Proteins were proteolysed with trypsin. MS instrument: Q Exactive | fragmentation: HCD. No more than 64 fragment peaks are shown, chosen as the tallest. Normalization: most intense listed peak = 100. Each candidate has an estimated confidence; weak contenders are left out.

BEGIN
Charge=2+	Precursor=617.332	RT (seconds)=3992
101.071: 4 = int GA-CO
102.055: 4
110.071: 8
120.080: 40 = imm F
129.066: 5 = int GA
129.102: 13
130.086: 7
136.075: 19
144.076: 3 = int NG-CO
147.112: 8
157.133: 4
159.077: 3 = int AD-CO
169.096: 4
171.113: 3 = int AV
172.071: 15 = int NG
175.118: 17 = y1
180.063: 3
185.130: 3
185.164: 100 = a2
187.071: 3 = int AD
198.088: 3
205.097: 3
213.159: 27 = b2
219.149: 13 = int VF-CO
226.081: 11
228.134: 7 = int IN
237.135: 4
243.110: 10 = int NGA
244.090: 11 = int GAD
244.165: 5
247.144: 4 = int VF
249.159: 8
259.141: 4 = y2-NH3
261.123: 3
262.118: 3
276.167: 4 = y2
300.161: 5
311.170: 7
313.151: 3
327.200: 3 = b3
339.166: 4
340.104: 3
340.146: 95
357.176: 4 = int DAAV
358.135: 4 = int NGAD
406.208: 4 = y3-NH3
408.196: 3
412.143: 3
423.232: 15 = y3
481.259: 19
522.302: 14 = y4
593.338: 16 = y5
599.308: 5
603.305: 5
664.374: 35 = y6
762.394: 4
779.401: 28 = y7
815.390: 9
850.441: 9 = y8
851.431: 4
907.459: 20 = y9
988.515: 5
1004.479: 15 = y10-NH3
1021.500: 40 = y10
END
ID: VINGADAAVFTR
Match confidence: 0.99
Lower-ranked matches: none close
Modifications: none
Calculated monoisotopic mass: 1232.6513 Da
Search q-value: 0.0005